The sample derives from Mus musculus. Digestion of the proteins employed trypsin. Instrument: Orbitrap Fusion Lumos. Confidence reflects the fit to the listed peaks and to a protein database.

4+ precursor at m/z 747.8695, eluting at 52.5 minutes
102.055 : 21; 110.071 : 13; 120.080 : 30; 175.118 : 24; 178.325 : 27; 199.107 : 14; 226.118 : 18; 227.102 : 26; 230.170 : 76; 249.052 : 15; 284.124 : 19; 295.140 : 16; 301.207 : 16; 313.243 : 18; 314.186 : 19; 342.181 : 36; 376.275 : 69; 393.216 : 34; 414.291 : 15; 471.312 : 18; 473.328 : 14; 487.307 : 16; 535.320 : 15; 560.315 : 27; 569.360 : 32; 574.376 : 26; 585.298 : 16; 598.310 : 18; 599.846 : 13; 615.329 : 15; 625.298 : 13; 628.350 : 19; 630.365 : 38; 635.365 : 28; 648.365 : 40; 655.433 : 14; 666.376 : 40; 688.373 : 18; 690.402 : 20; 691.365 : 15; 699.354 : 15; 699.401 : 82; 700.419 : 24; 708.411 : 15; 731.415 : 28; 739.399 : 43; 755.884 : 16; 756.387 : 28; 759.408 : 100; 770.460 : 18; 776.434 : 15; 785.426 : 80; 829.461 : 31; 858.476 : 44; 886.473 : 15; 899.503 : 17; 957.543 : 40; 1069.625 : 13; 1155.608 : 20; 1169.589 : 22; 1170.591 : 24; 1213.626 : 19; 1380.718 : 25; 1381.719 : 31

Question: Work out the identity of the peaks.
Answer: 175.118 = y1; 560.315 = y5; 688.373 = y6; 785.426 = y7; 393.216 = y7++; 886.473 = y8; 1169.589 = y11; 585.298 = y11++; 755.884 = y14++; 630.365 = b3; 759.408 = b4; 858.476 = b5; 957.543 = b6; 1155.608 = b8-H3PO4; 1380.718 = b10-H3PO4; 731.415 = a4; 284.124 = internal PGE; 342.181 = internal PPF; 625.298 = internal PPFPGE; 102.055 = E immonium; 120.080 = F immonium; 230.170 = whole tag; 756.387 = y14++ M+1; 1170.591 = y11 M+1; 1381.719 = b10-H3PO4 M+1

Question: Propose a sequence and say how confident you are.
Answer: [+42.0106]-TEK[+229.1629]EVVES[+79.9663]PQPPFPGETPQSGLQR (99%)

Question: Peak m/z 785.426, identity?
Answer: Peak m/z 785.426 -> y7: the last 7 residues (PQSGLQR), charge 1+.

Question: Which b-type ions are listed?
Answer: b3, b4, b5 and b6.